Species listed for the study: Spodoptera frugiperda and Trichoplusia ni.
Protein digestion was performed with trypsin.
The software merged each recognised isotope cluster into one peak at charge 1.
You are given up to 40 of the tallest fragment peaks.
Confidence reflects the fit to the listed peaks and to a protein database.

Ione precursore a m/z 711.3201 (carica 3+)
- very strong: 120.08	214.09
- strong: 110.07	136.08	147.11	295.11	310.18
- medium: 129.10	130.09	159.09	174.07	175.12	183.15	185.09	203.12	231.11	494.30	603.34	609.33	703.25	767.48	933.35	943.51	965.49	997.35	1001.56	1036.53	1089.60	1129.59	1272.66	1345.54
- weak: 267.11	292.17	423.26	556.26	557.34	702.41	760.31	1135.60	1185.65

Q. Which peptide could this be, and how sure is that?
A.
1. FM(+15.99)EC(+57.02)FEHVANEIDAIYK [very strong]

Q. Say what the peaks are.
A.
imm. H	110.07
imm. F	120.08
y1-H2O	129.10
y1-NH3	130.09
imm. Y	136.08
y1	147.11
b2-CH4SO	231.11
internal-EH	267.11
y2-H2O	292.17
b2	295.11
y2	310.18
y3	423.26
y4	494.30
y5	609.33
b7-CH4SO	933.35
y8	965.49
b7	997.35
y9	1036.53
y10	1135.60
y11	1272.66

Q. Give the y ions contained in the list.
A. y1, y2, y3, y4, y5, y8, y9, y10 and y11.

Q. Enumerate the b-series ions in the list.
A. b2 and b7.